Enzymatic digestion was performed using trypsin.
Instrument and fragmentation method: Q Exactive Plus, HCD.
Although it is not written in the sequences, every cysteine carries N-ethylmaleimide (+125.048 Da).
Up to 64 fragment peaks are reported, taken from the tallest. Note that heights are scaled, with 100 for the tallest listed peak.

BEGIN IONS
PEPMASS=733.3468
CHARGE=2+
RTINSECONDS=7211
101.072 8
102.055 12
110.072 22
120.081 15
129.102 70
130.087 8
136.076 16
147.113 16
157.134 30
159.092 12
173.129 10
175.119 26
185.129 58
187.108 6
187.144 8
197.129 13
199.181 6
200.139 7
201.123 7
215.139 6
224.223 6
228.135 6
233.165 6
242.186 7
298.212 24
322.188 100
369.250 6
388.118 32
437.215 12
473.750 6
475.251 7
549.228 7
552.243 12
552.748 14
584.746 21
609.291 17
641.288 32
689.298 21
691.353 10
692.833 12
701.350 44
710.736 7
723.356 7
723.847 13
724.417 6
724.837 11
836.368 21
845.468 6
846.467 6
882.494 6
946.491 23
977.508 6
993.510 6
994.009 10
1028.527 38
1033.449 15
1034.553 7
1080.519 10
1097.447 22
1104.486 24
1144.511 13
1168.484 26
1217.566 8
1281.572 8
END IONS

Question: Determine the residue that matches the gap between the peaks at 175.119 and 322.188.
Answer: The peaks are 147.069 apart, matching phenylalanine (F) with residue mass 147.068.

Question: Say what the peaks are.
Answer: 110.072 -> immonium H, 120.081 -> immonium F, 157.134 -> a(2), 175.119 -> y(1), 185.129 -> b(2), 298.212 -> b(3), 322.188 -> y(2), 369.250 -> b(4), 437.215 -> y(3), 549.228 -> y(8)^2, 552.243 -> y(4), 552.748 -> y(9)-CH4SO^2, 584.746 -> y(9)^2, 609.291 -> y(10)-CH4SO^2, 641.288 -> y(10)^2, 689.298 -> y(5), 701.350 -> precursor-CH4SO^2, 724.837 -> precursor-NH3^2, 836.368 -> y(6), 1033.449 -> y(8)-CH4SO, 1080.519 -> b(10)-CH4SO, 1097.447 -> y(8), 1104.486 -> y(9)-CH4SO, 1144.511 -> b(10), 1168.484 -> y(9), 1217.566 -> y(10)-CH4SO, 1281.572 -> y(10)

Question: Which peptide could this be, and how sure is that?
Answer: ALIANM[+15.9949]FHDDFR
P(correct): 99%

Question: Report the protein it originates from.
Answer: Protein mini spindles (msps, Q9VEZ3), residues 1194 to 1205; it is shared, with other genes numbering 1.

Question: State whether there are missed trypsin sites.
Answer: No.